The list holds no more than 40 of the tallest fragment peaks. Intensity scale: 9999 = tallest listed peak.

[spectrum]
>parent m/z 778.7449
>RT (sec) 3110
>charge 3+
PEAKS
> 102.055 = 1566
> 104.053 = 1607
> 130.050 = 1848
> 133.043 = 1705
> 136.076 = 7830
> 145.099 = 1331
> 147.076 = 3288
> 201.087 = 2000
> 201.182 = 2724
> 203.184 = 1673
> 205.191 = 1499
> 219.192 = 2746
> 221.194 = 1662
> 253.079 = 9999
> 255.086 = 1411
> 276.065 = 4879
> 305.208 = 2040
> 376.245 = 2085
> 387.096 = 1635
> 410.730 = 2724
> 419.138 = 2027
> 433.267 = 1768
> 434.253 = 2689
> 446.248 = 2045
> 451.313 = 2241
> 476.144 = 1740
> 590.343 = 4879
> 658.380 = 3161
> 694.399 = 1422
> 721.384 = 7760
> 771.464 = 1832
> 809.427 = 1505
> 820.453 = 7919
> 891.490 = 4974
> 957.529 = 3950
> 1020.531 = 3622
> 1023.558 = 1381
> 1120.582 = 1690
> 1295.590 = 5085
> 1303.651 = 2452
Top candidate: [iTRAQ8plex]-AGPAGLGEYMFDK[iTRAQ8plex]ELQ (90%)
Formula: C91[13C]14H164N24[15N]2O31S | Mass error: -2.5 ppm | Organism: Penaeus vannamei | Observed mass: 2333.213 Da | Order taken from the database: P3-G5, G7-E8, M10-L15
Ions assigned: 136.08 is imm. Y | 957.53 is b8 | 147.08 is y1 | 658.38 is b5 | 376.25 is b1 | 130.05 is y1-NH3 | 771.46 is b6 | 433.27 is b2 | 1120.58 is b9 | 104.05 is imm. M | 102.06 is imm. E

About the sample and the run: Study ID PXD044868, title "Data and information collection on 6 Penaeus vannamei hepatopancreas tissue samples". Biological source: Penaeus vannamei. Experimental condition: material: hepatopancreas; treatment: white spot syndrome virus infection; time: 12 h post infection. Proteolysis was carried out with trypsin. Note that the instrument was Q Exactive HF.